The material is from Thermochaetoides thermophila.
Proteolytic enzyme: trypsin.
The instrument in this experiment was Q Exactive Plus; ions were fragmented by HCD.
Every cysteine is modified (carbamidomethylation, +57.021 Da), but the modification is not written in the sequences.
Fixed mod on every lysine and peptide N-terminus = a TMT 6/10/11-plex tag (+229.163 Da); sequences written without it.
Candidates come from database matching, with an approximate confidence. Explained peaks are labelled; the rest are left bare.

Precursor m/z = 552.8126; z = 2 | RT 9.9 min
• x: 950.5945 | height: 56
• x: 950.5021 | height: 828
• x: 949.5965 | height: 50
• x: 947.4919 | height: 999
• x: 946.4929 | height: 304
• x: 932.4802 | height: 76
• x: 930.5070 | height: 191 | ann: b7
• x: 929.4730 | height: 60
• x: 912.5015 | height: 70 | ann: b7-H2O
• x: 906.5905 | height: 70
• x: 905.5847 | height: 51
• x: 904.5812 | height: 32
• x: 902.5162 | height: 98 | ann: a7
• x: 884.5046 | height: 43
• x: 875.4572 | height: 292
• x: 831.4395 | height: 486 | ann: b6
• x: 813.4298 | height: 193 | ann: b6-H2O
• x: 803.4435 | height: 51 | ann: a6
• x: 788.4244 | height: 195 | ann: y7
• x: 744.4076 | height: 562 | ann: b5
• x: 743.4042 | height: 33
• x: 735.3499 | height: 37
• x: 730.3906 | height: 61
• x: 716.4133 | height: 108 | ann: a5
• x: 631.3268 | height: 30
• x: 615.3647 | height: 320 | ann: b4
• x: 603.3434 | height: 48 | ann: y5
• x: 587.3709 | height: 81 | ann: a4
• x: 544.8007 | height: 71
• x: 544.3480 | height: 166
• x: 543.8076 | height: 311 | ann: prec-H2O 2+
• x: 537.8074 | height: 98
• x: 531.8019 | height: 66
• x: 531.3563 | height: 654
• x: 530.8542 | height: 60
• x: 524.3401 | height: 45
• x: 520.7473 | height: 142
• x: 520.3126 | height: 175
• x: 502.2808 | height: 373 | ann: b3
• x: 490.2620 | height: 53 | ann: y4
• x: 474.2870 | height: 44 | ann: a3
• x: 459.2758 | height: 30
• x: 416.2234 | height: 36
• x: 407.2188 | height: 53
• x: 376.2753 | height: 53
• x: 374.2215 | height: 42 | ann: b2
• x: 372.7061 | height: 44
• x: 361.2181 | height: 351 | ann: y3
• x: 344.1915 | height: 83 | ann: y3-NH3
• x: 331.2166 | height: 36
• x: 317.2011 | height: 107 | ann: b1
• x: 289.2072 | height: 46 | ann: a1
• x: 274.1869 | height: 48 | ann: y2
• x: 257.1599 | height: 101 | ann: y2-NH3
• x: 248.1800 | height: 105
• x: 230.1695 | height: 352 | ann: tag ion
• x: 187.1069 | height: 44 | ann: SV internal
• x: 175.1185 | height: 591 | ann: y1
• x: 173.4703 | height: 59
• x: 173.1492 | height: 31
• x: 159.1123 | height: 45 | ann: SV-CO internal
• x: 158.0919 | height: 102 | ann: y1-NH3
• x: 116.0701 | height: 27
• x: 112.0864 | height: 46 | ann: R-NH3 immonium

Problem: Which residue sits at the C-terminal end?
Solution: R = arginine.

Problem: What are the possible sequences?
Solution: SGQIESVR (prob. 99%)

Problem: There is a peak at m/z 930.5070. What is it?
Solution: Identity of m/z 930.5070: b7 - the first 7 residues (SGQIESV), charge 1+.